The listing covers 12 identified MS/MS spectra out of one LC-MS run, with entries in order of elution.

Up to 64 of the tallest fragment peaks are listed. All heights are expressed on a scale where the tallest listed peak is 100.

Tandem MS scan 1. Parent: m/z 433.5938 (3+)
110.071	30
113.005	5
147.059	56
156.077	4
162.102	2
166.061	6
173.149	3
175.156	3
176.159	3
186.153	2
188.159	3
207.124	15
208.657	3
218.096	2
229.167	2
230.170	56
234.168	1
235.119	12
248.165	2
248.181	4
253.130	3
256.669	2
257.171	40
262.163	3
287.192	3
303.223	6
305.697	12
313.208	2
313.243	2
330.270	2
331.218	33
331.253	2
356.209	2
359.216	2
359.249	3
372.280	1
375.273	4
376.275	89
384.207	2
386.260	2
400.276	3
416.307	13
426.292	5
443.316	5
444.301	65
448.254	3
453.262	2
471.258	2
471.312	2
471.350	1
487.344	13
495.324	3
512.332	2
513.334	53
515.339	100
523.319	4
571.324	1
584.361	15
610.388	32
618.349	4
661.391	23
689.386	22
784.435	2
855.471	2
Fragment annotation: 110.071 [imm. H]; 207.124 [PH-CO internal]; 230.170 [intact tag]; 235.119 [PH internal]; 257.171 [y2++]; 303.223 [a1]; 305.697 [y3++]; 331.218 [b1]; 359.249 [y1-NH3]; 376.275 [y1]; 384.207 [y4-NH3++]; 416.307 [a2]; 426.292 [b2-H2O]; 444.301 [b2]; 487.344 [a3]; 495.324 [y2-H2O]; 513.334 [y2]; 515.339 [b3]; 610.388 [y3]; 661.391 [a4]; 689.386 [b4]; 784.435 [y4]; 855.471 [y5]
Leading candidate: [+229.1629]-TIAC[+71.0371]PHK[+229.1629], high
Observed mass: 1297.760 Da

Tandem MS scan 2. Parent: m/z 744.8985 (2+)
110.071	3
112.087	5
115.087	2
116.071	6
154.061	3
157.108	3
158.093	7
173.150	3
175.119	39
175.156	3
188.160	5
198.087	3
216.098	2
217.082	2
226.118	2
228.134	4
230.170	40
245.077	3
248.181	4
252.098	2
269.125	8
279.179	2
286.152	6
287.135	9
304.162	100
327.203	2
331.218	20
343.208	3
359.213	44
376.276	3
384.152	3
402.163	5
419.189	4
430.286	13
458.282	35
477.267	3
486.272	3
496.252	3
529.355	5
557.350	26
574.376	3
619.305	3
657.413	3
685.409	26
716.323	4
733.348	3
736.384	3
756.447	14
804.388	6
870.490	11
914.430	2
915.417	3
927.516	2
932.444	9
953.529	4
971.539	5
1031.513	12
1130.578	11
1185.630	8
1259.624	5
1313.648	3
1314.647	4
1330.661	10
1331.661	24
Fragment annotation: 112.087 [imm. R-NH3]; 157.108 [y1-H2O]; 158.093 [y1-NH3]; 175.119 [y1]; 198.087 [NT-H2O internal]; 216.098 [NT internal]; 217.082 [DE-CO internal]; 228.134 [VQ internal]; 230.170 [intact tag]; 245.077 [DE internal]; 286.152 [y2-H2O]; 287.135 [y2-NH3]; 304.162 [y2]; 327.203 [VVQ internal]; 331.218 [a1]; 359.213 [b1]; 402.163 [y3-NH3]; 419.189 [y3]; 430.286 [a2]; 458.282 [b2]; 529.355 [a3]; 557.350 [b3]; 619.305 [y5]; 657.413 [a4]; 685.409 [b4]; 716.323 [y6-NH3]; 733.348 [y6]; 736.384 [prec-NH3++]; 756.447 [b5]; 804.388 [y7]; 870.490 [b6]; 914.430 [y8-H2O]; 915.417 [y8-NH3]; 932.444 [y8]; 953.529 [b7-H2O]; 971.539 [b7]; 1031.513 [y9]; 1130.578 [y10]; 1185.630 [b9]
Leading candidate: [TMT6plex]-EVVQANTVDER, very high
Monoisotopic mass: 1487.7783 Da
Error: +2.8 ppm
Bond coverage: 10 of 10
Observed mass: 1487.782 Da
Residues whose order the peaks leave open: none

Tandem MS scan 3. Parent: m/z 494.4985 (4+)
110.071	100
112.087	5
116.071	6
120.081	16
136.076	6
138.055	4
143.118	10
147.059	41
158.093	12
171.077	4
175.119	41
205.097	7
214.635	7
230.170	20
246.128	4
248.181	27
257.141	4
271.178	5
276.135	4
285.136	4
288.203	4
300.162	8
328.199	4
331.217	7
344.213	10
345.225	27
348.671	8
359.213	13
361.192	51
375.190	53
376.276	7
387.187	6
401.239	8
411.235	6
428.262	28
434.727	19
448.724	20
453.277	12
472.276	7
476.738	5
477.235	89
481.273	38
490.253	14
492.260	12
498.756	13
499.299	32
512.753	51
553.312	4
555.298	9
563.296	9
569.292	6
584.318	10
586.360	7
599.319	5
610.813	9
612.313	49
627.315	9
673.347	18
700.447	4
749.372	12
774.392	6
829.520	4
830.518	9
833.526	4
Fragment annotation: 110.071 [imm. H]; 112.087 [imm. R-NH3]; 120.081 [imm. F]; 158.093 [y1-NH3]; 175.119 [y1]; 205.097 [FG internal]; 230.170 [intact tag]; 257.141 [HF-CO internal]; 271.178 [y2-NH3]; 276.135 [FGA internal]; 285.136 [HF internal]; 288.203 [y2]; 328.199 [y3-NH3]; 344.213 [b1]; 345.225 [y3]; 375.190 [b4++]; 428.262 [y4-CH4SO]; 448.724 [b5++]; 453.277 [a2]; 477.235 [b6++]; 481.273 [b2]; 492.260 [y4]; 499.299 [y5-CH4SO]; 512.753 [b7++]; 563.296 [y5]; 569.292 [b8++]; 584.318 [a3]; 610.813 [b9-H2O++]; 612.313 [b3]; 673.347 [y6-CH4SO]; 749.372 [b4]; 774.392 [y7-CH4SO]
Leading candidate: [+229.1629]-NHMHFGAITC[+71.0371]AM[+15.9949]GIR, high
Observed mass: 1973.965 Da

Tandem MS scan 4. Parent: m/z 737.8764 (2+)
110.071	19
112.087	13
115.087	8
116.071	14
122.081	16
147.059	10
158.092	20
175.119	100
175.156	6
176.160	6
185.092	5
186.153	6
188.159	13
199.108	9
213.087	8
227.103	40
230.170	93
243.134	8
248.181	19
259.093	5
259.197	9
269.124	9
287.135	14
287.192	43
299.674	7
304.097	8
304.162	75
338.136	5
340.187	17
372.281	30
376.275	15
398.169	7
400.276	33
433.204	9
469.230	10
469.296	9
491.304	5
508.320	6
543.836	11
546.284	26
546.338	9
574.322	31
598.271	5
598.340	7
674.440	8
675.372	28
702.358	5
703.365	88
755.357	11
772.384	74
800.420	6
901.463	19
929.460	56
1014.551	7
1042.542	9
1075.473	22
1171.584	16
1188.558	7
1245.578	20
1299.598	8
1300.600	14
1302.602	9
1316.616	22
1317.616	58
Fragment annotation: 112.087 [imm. R-NH3]; 158.092 [y1-NH3]; 175.119 [y1]; 199.108 [EP-CO internal]; 227.103 [EP internal]; 230.170 [intact tag]; 243.134 [EL internal]; 259.093 [EE internal]; 259.197 [a1]; 287.135 [y2-NH3]; 287.192 [b1]; 304.097 [C[+71.0371]E internal]; 304.162 [y2]; 340.187 [PEL internal]; 372.281 [a2]; 400.276 [b2]; 433.204 [y3]; 469.230 [EPEL internal]; 546.284 [y4]; 574.322 [b3]; 598.271 [PELEE internal]; 675.372 [a4]; 703.365 [b4]; 755.357 [y6-NH3]; 772.384 [y6]; 800.420 [b5]; 901.463 [a6]; 929.460 [b6]; 1014.551 [a7]; 1042.542 [b7]; 1075.473 [y8]; 1171.584 [b8]; 1188.558 [y9]
Leading candidate: [+229.1629]-GIC[+71.0371]EPELEER, high
Observed mass: 1473.738 Da

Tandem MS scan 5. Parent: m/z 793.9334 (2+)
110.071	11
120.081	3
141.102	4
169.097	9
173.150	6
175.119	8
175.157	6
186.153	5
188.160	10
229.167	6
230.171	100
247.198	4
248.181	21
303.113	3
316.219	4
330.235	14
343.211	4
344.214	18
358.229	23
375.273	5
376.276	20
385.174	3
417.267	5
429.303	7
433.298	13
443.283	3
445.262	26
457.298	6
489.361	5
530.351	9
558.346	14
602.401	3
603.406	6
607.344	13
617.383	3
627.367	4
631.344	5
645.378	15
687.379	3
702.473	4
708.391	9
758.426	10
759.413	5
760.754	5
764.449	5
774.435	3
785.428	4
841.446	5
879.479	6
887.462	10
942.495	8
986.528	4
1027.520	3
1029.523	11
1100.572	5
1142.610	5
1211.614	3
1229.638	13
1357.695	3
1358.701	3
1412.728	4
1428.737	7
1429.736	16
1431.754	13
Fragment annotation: 120.081 [imm. F]; 230.171 [intact tag]; 330.235 [a1]; 358.229 [b1]; 376.276 [y1]; 417.267 [a2]; 433.298 [y2]; 445.262 [b2]; 530.351 [a3]; 558.346 [b3]; 607.344 [y3]; 617.383 [a4]; 627.367 [b4-H2O]; 645.378 [b4]; 708.391 [y4]; 774.435 [b5-H2O]; 785.428 [prec-NH3++]; 879.479 [b6]; 942.495 [y6]; 1029.523 [y7]; 1142.610 [y8]; 1229.638 [y9]
Leading candidate: [+229.1629]-QSLSFSTC[+71.0371]GK[+229.1629], high
Observed mass: 1585.852 Da

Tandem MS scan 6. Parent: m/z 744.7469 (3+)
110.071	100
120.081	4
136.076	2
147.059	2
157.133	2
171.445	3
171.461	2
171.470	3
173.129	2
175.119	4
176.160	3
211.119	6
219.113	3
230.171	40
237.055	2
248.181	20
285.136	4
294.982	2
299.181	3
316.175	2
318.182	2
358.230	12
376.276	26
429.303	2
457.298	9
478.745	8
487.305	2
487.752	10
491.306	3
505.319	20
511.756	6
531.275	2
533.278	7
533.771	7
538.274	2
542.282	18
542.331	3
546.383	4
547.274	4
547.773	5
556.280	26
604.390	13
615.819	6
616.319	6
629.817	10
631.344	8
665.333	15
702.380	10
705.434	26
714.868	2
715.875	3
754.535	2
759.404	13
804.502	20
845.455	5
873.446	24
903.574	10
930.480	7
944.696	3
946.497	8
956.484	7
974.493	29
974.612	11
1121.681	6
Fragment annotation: 110.071 [imm. H]; 120.081 [imm. F]; 219.113 [FA internal]; 230.171 [intact tag]; 285.136 [HF internal]; 318.182 [FAV internal]; 358.230 [b1]; 376.276 [y1]; 429.303 [a2]; 457.298 [b2]; 487.305 [y2-H2O]; 505.319 [y2]; 547.274 [b8-H2O++]; 547.773 [b8-H2O++ isotope]; 556.280 [b8++]; 604.390 [y3]; 629.817 [b9++]; 631.344 [b3]; 665.333 [b10++]; 702.380 [b4]; 705.434 [y4]; 714.868 [b11++]; 759.404 [b5]; 804.502 [y5]; 845.455 [a6]; 873.446 [b6]; 903.574 [y6]; 946.497 [a7]; 956.484 [b7-H2O]; 974.493 [b7]; 974.612 [y7]; 1121.681 [y8]
Leading candidate: [+229.1629]-QVC[+71.0371]AGNTHFAVVTVEK[+229.1629], high
Observed mass: 2231.219 Da

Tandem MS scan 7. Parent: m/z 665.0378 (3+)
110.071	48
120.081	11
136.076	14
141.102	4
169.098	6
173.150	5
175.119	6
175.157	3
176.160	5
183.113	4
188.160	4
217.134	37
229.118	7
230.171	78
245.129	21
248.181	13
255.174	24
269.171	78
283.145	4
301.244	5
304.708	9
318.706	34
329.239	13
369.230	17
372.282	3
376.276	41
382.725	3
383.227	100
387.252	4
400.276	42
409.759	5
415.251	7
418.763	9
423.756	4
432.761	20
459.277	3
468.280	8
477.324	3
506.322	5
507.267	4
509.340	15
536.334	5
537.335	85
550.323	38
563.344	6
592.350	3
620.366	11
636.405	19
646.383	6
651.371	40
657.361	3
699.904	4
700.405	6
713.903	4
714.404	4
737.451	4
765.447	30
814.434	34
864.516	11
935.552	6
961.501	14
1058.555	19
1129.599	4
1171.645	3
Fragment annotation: 110.071 [imm. H]; 120.081 [imm. F]; 136.076 [imm. Y]; 141.102 [AP-CO internal]; 169.098 [AP internal]; 217.134 [PF-CO internal]; 229.118 [VE internal]; 230.171 [intact tag]; 245.129 [PF internal]; 269.171 [b3++]; 301.244 [a1]; 318.706 [b4++]; 329.239 [b1]; 372.282 [a2]; 376.276 [y1]; 383.227 [b5++]; 400.276 [b2]; 423.756 [b6-H2O++]; 432.761 [b6++]; 459.277 [b7-H2O++]; 468.280 [b7++]; 509.340 [a3]; 537.335 [b3]; 550.323 [y2]; 636.405 [b4]; 651.371 [y3]; 737.451 [a5]; 765.447 [b5]; 814.434 [y4]; 864.516 [b6]; 935.552 [b7]; 961.501 [y5]; 1058.555 [y6]; 1129.599 [y7]
Leading candidate: [+229.1629]-VAHVEVAPFYTC[+71.0371]K[+229.1629], high
Observed mass: 1992.092 Da

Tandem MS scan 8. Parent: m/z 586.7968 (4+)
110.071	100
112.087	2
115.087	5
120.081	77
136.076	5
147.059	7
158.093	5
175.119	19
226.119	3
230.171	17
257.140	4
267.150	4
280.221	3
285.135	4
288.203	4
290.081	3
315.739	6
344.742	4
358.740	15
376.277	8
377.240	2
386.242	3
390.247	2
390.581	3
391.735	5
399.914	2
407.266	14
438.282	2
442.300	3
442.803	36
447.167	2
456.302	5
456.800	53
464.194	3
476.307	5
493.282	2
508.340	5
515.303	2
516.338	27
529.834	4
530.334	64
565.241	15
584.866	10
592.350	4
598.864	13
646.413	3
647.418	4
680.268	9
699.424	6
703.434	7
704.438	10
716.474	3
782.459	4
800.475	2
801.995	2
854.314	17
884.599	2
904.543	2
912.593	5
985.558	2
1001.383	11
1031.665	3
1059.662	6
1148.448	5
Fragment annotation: 110.071 [imm. H]; 112.087 [imm. R-NH3]; 120.081 [imm. F]; 158.093 [y1-NH3]; 175.119 [y1]; 230.171 [intact tag]; 257.140 [FH-CO internal]; 285.135 [FH internal]; 290.081 [C[+71.0371]D internal]; 358.740 [b2++]; 407.266 [b3++]; 447.167 [y3-NH3]; 456.800 [b4++]; 464.194 [y3]; 530.334 [b5++]; 565.241 [y4]; 598.864 [b6++]; 680.268 [y5]; 716.474 [b2]; 854.314 [y6]; 884.599 [a4]; 912.593 [b4]; 1001.383 [y7]; 1031.665 [a5]; 1059.662 [b5]; 1148.448 [y8]
Leading candidate: [+229.1629]-K[+229.1629]EPVFHFFC[+71.0371]DTC[+71.0371]DR, high
Observed mass: 2343.158 Da

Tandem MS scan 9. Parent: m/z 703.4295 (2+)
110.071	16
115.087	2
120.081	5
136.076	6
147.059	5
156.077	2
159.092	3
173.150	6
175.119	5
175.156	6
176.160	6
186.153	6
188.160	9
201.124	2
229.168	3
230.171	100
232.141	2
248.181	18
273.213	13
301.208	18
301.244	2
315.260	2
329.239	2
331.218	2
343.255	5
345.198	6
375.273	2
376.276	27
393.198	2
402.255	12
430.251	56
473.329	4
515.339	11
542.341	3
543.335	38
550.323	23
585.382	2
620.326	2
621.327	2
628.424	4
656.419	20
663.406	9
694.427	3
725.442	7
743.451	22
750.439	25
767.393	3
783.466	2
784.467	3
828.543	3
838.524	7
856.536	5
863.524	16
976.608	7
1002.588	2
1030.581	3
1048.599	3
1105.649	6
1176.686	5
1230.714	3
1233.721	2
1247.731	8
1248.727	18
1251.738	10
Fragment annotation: 201.124 [IS internal]; 230.171 [intact tag]; 273.213 [a1]; 301.208 [b1]; 376.276 [y1]; 402.255 [a2]; 430.251 [b2]; 515.339 [a3]; 543.335 [b3]; 550.323 [y2]; 628.424 [a4]; 656.419 [b4]; 663.406 [y3]; 694.427 [prec-H2O++]; 725.442 [b5-H2O]; 743.451 [b5]; 750.439 [y4]; 828.543 [a6]; 838.524 [b6-H2O]; 856.536 [b6]; 863.524 [y5]; 976.608 [y6]; 1002.588 [a7]; 1030.581 [b7]; 1105.649 [y7]
Leading candidate: [+229.1629]-AEIISLC[+71.0371]K[+229.1629], high
Observed mass: 1404.844 Da

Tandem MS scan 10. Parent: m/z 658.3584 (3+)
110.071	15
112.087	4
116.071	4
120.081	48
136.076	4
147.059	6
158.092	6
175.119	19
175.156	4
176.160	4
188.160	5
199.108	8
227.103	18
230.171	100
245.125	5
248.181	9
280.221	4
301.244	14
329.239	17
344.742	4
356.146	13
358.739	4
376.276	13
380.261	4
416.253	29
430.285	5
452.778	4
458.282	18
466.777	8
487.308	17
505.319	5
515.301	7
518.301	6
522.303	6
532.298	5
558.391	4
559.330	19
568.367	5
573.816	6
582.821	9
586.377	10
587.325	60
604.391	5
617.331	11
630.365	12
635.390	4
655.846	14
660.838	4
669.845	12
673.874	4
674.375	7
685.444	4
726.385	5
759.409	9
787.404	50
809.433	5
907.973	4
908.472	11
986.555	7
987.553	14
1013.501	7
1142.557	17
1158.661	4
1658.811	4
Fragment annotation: 112.087 [imm. R-NH3]; 120.081 [imm. F]; 158.092 [y1-NH3]; 175.119 [y1]; 230.171 [intact tag]; 245.125 [y2-NH3]; 358.739 [b2++]; 416.253 [b3++]; 466.777 [b4++]; 522.303 [y4]; 532.298 [b5++]; 573.816 [b6-H2O++]; 582.821 [b6++]; 635.390 [y5]; 660.838 [b7-H2O++]; 669.845 [b7++]; 726.385 [b8++]; 809.433 [y6]
Leading candidate: [+229.1629]-K[+229.1629]EDTMTC[+71.0371]LFLSR, high
Observed mass: 1972.053 Da

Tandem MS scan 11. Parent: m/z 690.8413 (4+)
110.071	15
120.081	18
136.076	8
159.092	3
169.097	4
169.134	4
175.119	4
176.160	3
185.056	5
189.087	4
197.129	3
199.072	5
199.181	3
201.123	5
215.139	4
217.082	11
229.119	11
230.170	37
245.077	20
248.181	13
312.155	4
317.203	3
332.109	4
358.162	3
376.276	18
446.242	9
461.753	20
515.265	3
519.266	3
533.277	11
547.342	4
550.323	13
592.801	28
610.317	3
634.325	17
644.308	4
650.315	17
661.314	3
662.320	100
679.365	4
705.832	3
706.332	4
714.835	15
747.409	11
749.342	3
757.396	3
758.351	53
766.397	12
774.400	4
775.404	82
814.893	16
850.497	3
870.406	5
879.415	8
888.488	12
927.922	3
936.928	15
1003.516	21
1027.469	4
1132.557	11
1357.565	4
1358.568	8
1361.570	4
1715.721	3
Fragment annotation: 120.081 [imm. F]; 189.087 [ES-CO internal]; 199.072 [ES-H2O internal]; 201.123 [LS internal]; 217.082 [ES internal]; 229.119 [ID internal]; 230.170 [intact tag]; 245.077 [DE internal]; 317.203 [b1]; 332.109 [SED internal]; 358.162 [IDE internal]; 376.276 [y1]; 446.242 [b2]; 461.753 [y5++]; 515.265 [b3-H2O]; 519.266 [y6++]; 533.277 [b3]; 550.323 [y2]; 592.801 [y7++]; 634.325 [a4]; 644.308 [b4-H2O]; 650.315 [y8++]; 662.320 [b4]; 679.365 [y3]; 705.832 [y9-H2O++]; 706.332 [y9-H2O++ isotope]; 714.835 [y9++]; 747.409 [a5]; 749.342 [y10-H2O++]; 757.396 [b5-H2O]; 758.351 [y10++]; 766.397 [y4]; 775.404 [b5]; 814.893 [y11++]; 870.406 [y12-H2O++]; 879.415 [y12++]; 888.488 [b6]; 927.922 [y13-H2O++]; 936.928 [y13++]; 1003.516 [b7]; 1132.557 [b8]
Leading candidate: [+229.1629]-SESELIDELSEDFDRSEC[+71.0371]K[+229.1629], high
Observed mass: 2759.336 Da

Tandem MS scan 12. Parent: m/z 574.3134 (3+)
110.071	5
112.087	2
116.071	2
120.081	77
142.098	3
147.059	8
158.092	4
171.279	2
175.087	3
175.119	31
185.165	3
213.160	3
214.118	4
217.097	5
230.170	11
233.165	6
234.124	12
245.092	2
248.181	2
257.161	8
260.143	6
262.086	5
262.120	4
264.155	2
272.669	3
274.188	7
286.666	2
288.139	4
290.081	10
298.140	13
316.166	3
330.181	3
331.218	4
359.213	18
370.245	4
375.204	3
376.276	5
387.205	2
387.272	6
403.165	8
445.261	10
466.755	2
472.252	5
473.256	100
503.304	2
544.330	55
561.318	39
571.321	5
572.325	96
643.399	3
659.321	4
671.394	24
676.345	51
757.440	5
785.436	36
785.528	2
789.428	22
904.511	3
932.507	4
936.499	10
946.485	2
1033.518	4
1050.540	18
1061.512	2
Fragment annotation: 112.087 [imm. R-NH3]; 120.081 [imm. F]; 158.092 [y1-NH3]; 175.119 [y1]; 185.165 [LV-CO internal]; 213.160 [LV internal]; 214.118 [NV internal]; 230.170 [intact tag]; 234.124 [NF-CO internal]; 257.161 [y2-NH3]; 260.143 [C[+71.0371]L-CO internal]; 262.086 [DC[+71.0371]-CO internal]; 262.120 [NF internal]; 274.188 [y2]; 288.139 [C[+71.0371]L internal]; 290.081 [DC[+71.0371] internal]; 331.218 [a1]; 359.213 [b1]; 370.245 [y3-NH3]; 375.204 [NFI internal]; 387.205 [C[+71.0371]LV internal]; 387.272 [y3]; 403.165 [IDC[+71.0371] internal]; 445.261 [a2]; 473.256 [b2]; 544.330 [a3]; 561.318 [y4]; 572.325 [b3]; 643.399 [a4]; 659.321 [y5-NH3]; 671.394 [b4]; 676.345 [y5]; 757.440 [a5]; 785.436 [b5]; 789.428 [y6]; 904.511 [a6]; 932.507 [b6]; 936.499 [y7]; 1033.518 [y8-NH3]; 1050.540 [y8]
Leading candidate: [+229.1629]-ENVVNFIDC[+71.0371]LVR, high
Observed mass: 1719.918 Da

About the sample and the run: The sample was prepared from Homo sapiens. Experimental condition: strain: HUDEP2; material: cells; mixed conditions: wild type and HBB knockout. The sample was digested using trypsin. Tandem mass spectra were obtained on LTQ Orbitrap by means of HCD fragmentation.